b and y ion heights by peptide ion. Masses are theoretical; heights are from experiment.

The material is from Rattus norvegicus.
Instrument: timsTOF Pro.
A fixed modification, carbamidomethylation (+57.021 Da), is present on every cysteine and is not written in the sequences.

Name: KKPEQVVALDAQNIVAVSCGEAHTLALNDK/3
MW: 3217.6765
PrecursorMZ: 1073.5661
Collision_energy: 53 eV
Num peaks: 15
257.197 440 b2
560.304 536 y5
611.351 456 b5
654.370 607 b12^2
708.333 376 y13^2
711.391 376 b13^2
817.467 527 b15^2
842.920 527 y16^2
880.525 456 b8
902.520 559 b17^2
1026.051 999 b19^2
1108.636 392 b10
1168.596 464 y11
1170.087 464 y22^2
1585.764 232 y15

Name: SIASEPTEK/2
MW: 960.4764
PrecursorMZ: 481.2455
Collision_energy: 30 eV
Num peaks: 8
276.155 246 y2
359.193 243 b4
377.203 132 y3
474.256 421 y4
585.288 108 b6
603.298 127 y5
690.330 491 y6
761.368 999 y7

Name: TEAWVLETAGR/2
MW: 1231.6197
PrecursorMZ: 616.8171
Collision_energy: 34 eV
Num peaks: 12
231.098 320 b2
302.135 299 b3
303.178 187 y3
404.225 539 y4
488.214 198 b4
533.268 363 y5
587.282 422 b5
646.352 518 y6
700.366 588 b6
745.420 999 y7
931.500 636 y8
1002.537 609 y9